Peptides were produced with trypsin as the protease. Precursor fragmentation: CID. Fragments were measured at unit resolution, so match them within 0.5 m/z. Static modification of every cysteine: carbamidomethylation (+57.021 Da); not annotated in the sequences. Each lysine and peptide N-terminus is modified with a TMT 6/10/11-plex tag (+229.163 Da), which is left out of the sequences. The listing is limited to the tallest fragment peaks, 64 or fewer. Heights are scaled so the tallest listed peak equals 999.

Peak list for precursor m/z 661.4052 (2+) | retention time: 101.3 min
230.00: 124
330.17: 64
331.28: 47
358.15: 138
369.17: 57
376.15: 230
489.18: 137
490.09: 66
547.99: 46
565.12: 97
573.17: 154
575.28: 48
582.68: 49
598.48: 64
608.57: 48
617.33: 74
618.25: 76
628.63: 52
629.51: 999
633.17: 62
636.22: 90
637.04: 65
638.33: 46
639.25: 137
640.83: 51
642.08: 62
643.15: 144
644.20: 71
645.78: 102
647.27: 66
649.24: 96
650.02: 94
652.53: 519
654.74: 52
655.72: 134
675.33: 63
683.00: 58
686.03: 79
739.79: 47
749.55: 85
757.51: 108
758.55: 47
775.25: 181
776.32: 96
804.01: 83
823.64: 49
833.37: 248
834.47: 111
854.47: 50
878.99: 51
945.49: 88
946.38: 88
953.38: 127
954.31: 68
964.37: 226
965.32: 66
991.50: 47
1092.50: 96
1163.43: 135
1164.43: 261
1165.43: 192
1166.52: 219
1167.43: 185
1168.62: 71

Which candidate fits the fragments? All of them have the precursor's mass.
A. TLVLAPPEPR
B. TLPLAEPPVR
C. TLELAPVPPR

Answer: C
b and y ions matched to peaks: 3 for A, 5 for B and 12 for C.

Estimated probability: 0.99
Fragment ions: [(369.17, "y3"), (565.12, "y5"), (573.17, "b3"), (618.25, "y6-H2O"), (636.22, "y6"), (652.53, "precursor-H2O 2+"), (749.55, "y7"), (757.51, "b5"), (758.55, "b5 13C"), (854.47, "b6"), (953.38, "b7"), (954.31, "b7 13C"), (991.50, "y9")]